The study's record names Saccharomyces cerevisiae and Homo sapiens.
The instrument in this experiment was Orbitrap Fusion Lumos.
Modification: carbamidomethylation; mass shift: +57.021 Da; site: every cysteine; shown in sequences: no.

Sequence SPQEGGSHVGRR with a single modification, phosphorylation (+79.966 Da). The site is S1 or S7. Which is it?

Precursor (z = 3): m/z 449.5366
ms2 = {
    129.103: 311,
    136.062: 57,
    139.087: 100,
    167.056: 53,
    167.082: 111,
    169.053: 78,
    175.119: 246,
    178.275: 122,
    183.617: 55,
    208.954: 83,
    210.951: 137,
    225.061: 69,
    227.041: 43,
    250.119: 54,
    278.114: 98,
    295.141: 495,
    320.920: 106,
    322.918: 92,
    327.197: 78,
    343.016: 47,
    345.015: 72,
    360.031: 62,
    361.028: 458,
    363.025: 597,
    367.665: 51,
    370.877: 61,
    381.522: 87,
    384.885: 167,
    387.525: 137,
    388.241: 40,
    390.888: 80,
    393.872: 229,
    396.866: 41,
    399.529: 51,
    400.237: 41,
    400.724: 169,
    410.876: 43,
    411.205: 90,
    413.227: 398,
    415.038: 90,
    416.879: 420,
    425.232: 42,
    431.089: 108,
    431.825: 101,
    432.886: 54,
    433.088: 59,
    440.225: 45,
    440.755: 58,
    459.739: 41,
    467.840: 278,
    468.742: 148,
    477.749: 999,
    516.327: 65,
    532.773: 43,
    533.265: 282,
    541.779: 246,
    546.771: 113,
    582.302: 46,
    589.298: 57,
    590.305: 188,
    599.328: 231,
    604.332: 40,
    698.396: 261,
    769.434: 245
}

The position is S1, as in S[+79.9663]PQEGGSHVGRR. y8++ at 413.227, y9++ at 477.749 and y10++ at 541.779 will fit S1 but will not fit S7.

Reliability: 99%
Fragment annotation:
* 167.082 = b2-H3PO4
* 175.119 = y1
* 295.141 = b3-H3PO4
* 388.241 = y3
* 393.872 = y11+++
* 413.227 = y8++
* 416.879 = precursor-H3PO4+++
* 468.742 = y9-H2O++
* 477.749 = y9++
* 532.773 = y10-H2O++
* 533.265 = y10-NH3++
* 541.779 = y10++
* 590.305 = y11++